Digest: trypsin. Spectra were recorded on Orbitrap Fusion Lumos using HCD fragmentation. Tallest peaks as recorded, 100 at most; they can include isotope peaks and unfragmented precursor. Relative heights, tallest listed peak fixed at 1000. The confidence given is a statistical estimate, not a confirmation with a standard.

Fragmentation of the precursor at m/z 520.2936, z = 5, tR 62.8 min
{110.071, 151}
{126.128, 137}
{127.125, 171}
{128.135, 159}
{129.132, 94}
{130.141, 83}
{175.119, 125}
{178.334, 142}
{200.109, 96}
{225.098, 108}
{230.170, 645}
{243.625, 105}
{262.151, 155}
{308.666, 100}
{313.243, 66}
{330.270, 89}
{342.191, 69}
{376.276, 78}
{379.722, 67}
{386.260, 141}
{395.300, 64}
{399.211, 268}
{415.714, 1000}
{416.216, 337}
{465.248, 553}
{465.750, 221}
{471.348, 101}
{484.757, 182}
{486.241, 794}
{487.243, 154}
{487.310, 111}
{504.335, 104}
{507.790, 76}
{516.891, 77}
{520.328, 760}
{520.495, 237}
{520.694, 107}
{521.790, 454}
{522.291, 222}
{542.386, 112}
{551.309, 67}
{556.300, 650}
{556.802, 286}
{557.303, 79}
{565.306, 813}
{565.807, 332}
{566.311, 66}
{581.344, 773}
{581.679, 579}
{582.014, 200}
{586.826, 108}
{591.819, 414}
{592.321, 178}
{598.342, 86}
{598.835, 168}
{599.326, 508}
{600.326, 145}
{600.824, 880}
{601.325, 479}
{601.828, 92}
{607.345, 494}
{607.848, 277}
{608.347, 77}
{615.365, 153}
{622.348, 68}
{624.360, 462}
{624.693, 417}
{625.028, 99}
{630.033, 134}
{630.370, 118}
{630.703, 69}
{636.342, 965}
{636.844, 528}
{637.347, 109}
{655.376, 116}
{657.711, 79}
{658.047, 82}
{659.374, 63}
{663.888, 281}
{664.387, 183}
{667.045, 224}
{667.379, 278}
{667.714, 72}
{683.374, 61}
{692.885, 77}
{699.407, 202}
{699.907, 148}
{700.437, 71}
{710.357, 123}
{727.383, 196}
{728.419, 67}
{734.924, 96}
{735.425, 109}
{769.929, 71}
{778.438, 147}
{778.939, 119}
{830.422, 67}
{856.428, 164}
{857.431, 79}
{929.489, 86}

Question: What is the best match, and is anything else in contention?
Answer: [TMT6plex]-DRDVDVLSAALK[TMT6plex]EQLSHSR
Estimated probability: 99%

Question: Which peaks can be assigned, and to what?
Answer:
b5^2 415.714
b10^2 636.342
b9^2 600.824
b8^2 565.306
y4 486.241
b12^3 581.344
b8-18^2 556.300
cleaved tag 230.170
b12^3 isotope 581.679
b6^2 465.248
b10^2 isotope 636.844
y5 599.326
y8^2 607.345
b9^2 isotope 601.325
b13^3 624.360
b13^3 isotope 624.693
b9-18^2 591.819
b5^2 isotope 416.216
b8^2 isotope 565.807
b8-18^2 isotope 556.802
y9^2 663.888
b14^3 isotope 667.379
y8^2 isotope 607.848
y3 399.211
b14^3 667.045
b6^2 isotope 465.750
y10^2 699.407
b12^3 2nd isotope 582.014
y6 727.383
y9^2 isotope 664.387
b9-18^2 isotope 592.321
reporter 127.125
y8-17^2 598.835
y7 856.428
reporter 128.135
y2 262.151
y4 isotope 487.243
int K[TMT6plex]EQ 615.365
immonium H 110.071
y10^2 isotope 699.907
y12^2 778.438
y5 isotope 600.326
reporter 126.128
y1 175.119
y6-17 710.357
y12^2 isotope 778.939
y9-17^2 655.376
int ALK[TMT6plex] 542.386
int K[TMT6plex]E 487.310
b10^2 2nd isotope 637.347
y11^2 isotope 735.425
int SH 225.098
y4^2 243.625
int LK[TMT6plex] 471.348
b3^2 308.666
b13^3 2nd isotope 625.028
y11^2 734.924
y3^2 200.109
reporter 129.132
b9^2 2nd isotope 601.828
y8-18^2 598.342
b6 929.489
reporter 130.141
b8-18^2 2nd isotope 557.303
y7 isotope 857.431
prec-17^5 516.891
b11^2 692.885
y8^2 2nd isotope 608.347
b14^3 2nd isotope 667.714
y12-17^2 769.929
b5 830.422
b8^2 2nd isotope 566.311

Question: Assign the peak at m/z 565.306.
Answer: The identity of the m/z 565.306 peak is b8^2: the first 8 residues (DRDVDVLS), charge 2+.